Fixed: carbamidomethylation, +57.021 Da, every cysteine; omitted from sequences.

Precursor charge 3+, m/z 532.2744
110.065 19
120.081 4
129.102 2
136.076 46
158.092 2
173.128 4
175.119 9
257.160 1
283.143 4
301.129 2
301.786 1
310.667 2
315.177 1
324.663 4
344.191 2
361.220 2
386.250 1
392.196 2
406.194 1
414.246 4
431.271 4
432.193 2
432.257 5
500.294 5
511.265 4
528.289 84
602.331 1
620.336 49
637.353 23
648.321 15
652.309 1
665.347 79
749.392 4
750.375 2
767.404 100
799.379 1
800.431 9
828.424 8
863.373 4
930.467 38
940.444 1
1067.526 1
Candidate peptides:
  RSAVNHYFSTASVR	very strong, 99%
Modified residues: none
Precursor error: +0.1 ppm
Share of listed intensity explained: 89%
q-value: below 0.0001
From protein: Cytochrome P450 (SMACR_05258, A0A8S8ZUG8)
Taxon: Sordaria macrospora
Neutral mass: 1593.801 Da
Order taken from the database: R1-A3, S9-T10, S12-V13
Annotated peaks:
120.08 immonium F
136.08 immonium Y
158.09 b3++
175.12 y1+
257.16 y2-NH3+
301.13 internal-HY
315.18 b3+
324.66 b6-NH3++
344.19 y3-NH3+
361.22 y3+
386.25 a4+
406.19 b7-NH3++
414.25 b4+
432.26 y4+
500.29 a5+
511.27 b5-NH3+
528.29 b5+
602.33 y6-H2O+
620.34 y6+
637.35 a6+
648.32 b6-NH3+
652.31 b12-H2O++
665.35 b6+
749.39 y7-H2O+
750.38 y7-NH3+
767.40 y7+
930.47 y8+
1067.53 y9+

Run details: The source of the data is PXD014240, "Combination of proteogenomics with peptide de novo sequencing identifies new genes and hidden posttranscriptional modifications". The sample was prepared from Sordaria macrospora. Mycelium ground in liquid nitrogen, buffer extraction, ethanol precipitation, trypsin or GluC digestion; fractionated peptides on Ultimate 3000 nanoLC with Q Exactive HF, or unfractionated on Orbitrap Fusion Lumos for label-free quantification and PRM; PEAKS searches. The protease here was trypsin.